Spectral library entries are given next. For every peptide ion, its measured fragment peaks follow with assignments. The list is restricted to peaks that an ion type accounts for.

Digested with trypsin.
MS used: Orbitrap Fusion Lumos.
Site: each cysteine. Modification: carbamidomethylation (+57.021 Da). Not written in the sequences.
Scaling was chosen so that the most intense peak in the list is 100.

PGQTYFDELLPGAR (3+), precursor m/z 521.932
136.076 100 imm. Y
283.141 4 b3
303.178 4 y3
383.204 4 y4-17
400.231 56 y4
513.315 12 y5
626.398 5 y6
632.320 13 y11-18^2+
809.346 8 b7
870.469 4 y8
938.391 11 b8
1051.474 4 b9
Estimated probability: 99%

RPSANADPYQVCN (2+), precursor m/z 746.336
133.043 7 imm. C(cam)
136.076 3 imm. Y
200.139 1 QV-28 internal
228.134 1 QV internal
232.112 2 VC-28 internal
233.128 4 PY-28 internal
254.161 2 b2
260.106 7 VC internal
261.123 3 PY internal
275.081 6 y2-18
276.065 7 y2-17
292.129 1 YQ internal
293.092 22 y2
301.116 2 NAD internal
389.182 10 PYQ internal
392.160 2 y3
488.250 1 PYQV internal
502.208 1 y4-18
526.274 3 b5
556.237 1 PSANAD internal
569.316 3 a6
597.311 6 b6
600.288 1 b11^2+
694.328 5 b7-18
695.313 11 b7-17
712.337 100 b7
809.391 18 b8
944.459 11 a9
954.447 1 b9-18
955.435 1 b9-17
972.454 19 b9
1072.515 14 a10
1082.496 2 b10-18
1083.487 2 b10-17
1100.515 29 b10
1171.582 26 a11
1181.563 1 b11-18
1199.580 9 b11
Estimated probability: 99%

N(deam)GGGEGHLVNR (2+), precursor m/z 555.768
175.119 13 y1
289.162 10 y2
388.231 20 y3
501.316 30 y4
610.223 11 b7
638.376 30 y5
695.396 52 y6
723.303 8 b8
824.433 9 y7
881.459 22 y8
938.476 33 y9
995.501 29 y10
1110.524 100 parent
Estimated probability: 99%

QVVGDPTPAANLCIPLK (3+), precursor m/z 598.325
147.112 46 y1
200.139 39 a2
228.134 75 b2
260.198 19 y2
272.123 23 VGD internal
357.248 100 y3
481.240 50 b5-18
482.227 32 b5-17
499.251 59 b5
630.355 26 y5
679.338 39 b7-18
697.350 37 b7
857.485 32 y7
919.443 32 b10-17
928.522 63 y8
999.559 26 y9
1050.526 39 b11
1096.602 71 y10
Estimated probability: 99%